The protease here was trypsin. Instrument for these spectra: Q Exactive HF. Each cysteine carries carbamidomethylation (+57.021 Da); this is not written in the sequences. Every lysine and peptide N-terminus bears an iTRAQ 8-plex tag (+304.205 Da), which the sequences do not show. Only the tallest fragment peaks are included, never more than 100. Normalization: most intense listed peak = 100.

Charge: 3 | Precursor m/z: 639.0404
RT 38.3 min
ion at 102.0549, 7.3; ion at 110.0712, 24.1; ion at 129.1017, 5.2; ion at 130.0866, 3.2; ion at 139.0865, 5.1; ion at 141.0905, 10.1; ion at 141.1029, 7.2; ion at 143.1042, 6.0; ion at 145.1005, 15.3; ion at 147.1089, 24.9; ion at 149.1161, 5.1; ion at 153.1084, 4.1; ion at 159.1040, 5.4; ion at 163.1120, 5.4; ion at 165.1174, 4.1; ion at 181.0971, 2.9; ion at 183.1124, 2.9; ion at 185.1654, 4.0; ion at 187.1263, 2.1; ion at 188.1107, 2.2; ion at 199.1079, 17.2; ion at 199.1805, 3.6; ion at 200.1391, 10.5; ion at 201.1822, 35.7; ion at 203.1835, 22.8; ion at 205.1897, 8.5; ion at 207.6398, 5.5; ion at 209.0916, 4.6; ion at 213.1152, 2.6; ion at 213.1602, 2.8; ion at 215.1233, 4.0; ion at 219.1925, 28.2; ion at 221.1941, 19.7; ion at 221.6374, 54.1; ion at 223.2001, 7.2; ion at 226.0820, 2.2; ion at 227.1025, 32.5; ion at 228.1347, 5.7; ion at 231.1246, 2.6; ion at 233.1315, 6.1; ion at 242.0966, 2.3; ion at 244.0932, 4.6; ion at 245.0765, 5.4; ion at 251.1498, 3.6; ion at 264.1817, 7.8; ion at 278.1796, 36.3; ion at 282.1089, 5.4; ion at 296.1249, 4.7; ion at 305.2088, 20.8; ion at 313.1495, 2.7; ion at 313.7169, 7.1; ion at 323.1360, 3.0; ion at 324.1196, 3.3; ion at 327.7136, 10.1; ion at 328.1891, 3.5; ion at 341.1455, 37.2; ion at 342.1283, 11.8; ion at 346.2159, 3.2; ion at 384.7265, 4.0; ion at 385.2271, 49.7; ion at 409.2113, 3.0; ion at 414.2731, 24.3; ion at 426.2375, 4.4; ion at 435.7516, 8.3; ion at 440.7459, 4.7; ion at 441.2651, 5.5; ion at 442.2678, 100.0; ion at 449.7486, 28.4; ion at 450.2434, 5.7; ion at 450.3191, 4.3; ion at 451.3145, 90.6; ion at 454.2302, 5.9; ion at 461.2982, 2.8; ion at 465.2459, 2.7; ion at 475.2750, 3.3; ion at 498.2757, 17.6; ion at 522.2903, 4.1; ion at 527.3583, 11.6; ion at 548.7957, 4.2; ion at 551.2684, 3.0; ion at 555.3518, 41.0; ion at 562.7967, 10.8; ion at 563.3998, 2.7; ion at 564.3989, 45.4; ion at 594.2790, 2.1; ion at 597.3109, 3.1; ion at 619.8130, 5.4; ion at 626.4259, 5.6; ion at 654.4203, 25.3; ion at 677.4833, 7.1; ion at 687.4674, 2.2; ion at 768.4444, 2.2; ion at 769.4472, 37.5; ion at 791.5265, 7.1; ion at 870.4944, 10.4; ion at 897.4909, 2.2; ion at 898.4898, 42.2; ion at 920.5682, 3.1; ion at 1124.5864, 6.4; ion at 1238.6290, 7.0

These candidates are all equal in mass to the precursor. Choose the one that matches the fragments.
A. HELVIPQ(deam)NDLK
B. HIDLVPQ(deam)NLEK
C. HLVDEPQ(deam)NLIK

The answer is C, HLVDEPQ(deam)NLIK. Series b and y, matched ions: 4 for A, 5 for B and 20 for C.

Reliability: 98%
Interpreted peaks:
y1+	451.3145
y2+	564.3989
y3+	677.4833
y4+	791.5265
y5+	920.5682
b1+	442.2678
b1++	221.6374
b2+	555.3518
b2++	278.1796
b3+	654.4203
b3++	327.7136
b4+	769.4472
b4++	385.2271
b5+	898.4898
b5++	449.7486
b6++	498.2757
b7+	1124.5864
b7++	562.7967
b8+	1238.6290
b8++	619.8130
b5-H2O++	440.7459
a1+	414.2731
a2+	527.3583
a3+	626.4259
a5+	870.4944
int LV-CO	185.1654
int EP-CO	199.1079
int NL-CO	200.1391
int EP-H2O	209.0916
int LV	213.1602
int EP	227.1025
int NL	228.1347
int Q(deam)N	244.0932
int DE	245.0765
int DEP-H2O	324.1196
int PQ(deam)N	341.1455
int DEP	342.1283
int PQ(deam)NL	454.2302
imm(E)	102.0549
imm(H)	110.0712
cleaved tag	305.2088